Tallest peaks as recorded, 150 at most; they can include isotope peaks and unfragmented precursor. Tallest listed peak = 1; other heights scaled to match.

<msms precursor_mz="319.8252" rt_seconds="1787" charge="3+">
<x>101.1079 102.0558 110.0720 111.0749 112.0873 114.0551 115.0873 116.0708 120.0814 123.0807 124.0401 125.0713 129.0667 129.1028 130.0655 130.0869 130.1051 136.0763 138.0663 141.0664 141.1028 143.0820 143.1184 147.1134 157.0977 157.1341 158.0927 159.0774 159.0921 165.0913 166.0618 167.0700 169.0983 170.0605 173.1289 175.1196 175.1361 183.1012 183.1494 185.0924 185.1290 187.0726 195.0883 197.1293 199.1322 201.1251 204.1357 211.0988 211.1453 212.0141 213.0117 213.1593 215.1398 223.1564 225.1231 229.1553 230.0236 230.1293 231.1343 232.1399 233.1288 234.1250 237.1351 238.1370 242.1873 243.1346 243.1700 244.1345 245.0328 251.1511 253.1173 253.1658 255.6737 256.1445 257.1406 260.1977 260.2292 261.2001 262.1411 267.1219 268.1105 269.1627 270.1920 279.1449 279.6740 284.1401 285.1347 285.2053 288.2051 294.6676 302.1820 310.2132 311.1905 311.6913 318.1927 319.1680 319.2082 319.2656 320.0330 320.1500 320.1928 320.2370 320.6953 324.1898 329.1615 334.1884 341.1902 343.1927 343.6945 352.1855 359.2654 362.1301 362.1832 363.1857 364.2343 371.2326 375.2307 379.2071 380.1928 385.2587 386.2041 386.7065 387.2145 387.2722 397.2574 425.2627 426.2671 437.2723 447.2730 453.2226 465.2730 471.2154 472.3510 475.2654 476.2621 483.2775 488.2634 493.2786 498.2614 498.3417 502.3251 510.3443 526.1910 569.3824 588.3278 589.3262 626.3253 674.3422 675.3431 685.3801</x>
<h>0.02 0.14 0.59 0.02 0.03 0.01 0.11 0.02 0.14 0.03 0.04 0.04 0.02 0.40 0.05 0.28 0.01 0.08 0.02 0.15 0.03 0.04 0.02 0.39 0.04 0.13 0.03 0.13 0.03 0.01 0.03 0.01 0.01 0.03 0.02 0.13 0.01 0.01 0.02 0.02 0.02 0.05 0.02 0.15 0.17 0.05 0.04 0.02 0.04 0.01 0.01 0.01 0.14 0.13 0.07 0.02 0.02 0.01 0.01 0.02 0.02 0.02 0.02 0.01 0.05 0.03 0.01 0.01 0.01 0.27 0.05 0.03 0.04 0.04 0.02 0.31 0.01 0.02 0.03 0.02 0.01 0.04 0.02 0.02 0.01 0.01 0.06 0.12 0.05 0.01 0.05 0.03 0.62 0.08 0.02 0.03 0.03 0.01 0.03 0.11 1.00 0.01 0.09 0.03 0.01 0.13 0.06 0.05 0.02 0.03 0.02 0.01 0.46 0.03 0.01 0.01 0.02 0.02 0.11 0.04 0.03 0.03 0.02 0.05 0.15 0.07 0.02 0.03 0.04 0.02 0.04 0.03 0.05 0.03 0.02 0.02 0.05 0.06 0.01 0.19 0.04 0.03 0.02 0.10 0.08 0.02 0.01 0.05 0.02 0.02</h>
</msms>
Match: GEPWFHGK (98%)
PTMs: none; Elemental formula: C46H60N12O11; Calculated monoisotopic mass: 956.4505 Da; Cleavages seen: 6 of 7; From protein: SHC-transforming protein 1 (SHC1, P29353); Residues: 485-492; Species: Homo sapiens; Observed mass: 956.454 Da
Matched peaks: 101.1079 is immonium K, 102.0558 is immonium E, 110.0720 is immonium H, 111.0749 is immonium H 13C, 120.0814 is immonium F, 129.1028 is y1-H2O, 130.0869 is y1-NH3, 130.1051 is y1-H2O 13C, 147.1134 is y1, 159.0774 is a2, 159.0921 is immonium W, 187.0726 is b2, 204.1357 is y2, 329.1615 is y5-NH3++, 341.1902 is y3, 386.2041 is y6++, 386.7065 is y6++ 13C, 471.2154 is internal-WFH, 488.2634 is y4, 674.3422 is y5, 675.3431 is y5 13C

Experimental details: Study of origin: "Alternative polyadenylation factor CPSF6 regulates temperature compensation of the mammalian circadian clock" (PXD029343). The sample originates from Homo sapiens. Sample details: strain: U-2 OS; material: cells. Digestion was done with trypsin. The mass spectrometer used was Q Exactive HF, with HCD as the fragmentation method.